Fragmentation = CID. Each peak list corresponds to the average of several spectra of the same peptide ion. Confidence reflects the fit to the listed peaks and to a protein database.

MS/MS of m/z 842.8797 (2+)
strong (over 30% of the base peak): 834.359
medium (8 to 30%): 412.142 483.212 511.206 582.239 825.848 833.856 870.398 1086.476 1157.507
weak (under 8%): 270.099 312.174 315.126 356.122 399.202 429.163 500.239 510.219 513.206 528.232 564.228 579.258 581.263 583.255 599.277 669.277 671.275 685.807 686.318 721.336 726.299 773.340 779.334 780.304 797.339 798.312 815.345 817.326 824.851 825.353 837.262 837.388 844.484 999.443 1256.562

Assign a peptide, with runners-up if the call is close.
QDAGGVASEPSGTESHR (99%)

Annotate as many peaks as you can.
312.174: y2+
315.126: b3+
399.202: y3+
412.142: b5-NH3+
429.163: b5+
500.239: y9++
510.219: b6-H2O+
511.206: b6-NH3+
528.232: b6+
579.258: y11++
581.263: b7-H2O+
582.239: b7-NH3+
599.277: b7+
669.277: b8-NH3+
685.807: y14++
686.318: b8+
721.336: y15++
773.340: y7+
797.339: b9-H2O+
798.312: b9-NH3+
815.345: b9+
833.856: parent-H2O++
834.359: parent-NH3++
870.398: y8+
999.443: b11+
1086.476: y10+
1157.507: b13+
1256.562: y12+

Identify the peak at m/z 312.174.
Ion y2+ is the peak at m/z 312.174: the last 2 residues (HR), charge 1+.